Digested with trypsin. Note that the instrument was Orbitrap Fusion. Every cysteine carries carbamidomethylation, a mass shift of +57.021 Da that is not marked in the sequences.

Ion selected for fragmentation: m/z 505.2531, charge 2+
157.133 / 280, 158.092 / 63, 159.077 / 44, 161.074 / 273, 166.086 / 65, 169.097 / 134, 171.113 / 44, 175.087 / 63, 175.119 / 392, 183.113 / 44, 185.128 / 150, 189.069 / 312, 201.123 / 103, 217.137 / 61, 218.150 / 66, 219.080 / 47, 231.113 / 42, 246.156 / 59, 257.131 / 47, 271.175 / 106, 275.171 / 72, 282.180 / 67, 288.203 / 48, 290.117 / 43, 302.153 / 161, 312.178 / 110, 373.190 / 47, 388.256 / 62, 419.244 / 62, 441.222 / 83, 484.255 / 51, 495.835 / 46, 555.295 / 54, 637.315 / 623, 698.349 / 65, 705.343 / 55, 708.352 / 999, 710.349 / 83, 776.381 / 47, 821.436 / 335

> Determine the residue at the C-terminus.
R (arginine).

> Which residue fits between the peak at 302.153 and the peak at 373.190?
The interval measures 71.037 and matches alanine (A), residue mass 71.037.

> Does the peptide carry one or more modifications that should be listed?
The answer is no.

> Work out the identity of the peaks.
y1+ (175.119), y2+ (288.203), y3+ (419.244), y5+ (637.315), y6+ (708.352), y7+ (821.436), b2+ (189.069), b3+ (302.153), b4+ (373.190), y1-NH3+ (158.092), y2-NH3+ (271.175), a2+ (161.074), int. IA-CO (157.133), int. IA (185.128), int. MS (219.080), int. AMS (290.117)

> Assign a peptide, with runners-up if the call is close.
1. GMIAMSMLR	high

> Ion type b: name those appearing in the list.
b2, b3 and b4.

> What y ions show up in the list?
y1, y2, y3, y5, y6 and y7.

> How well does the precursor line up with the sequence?
Expected m/z 505.2532; deviation -0.2 ppm.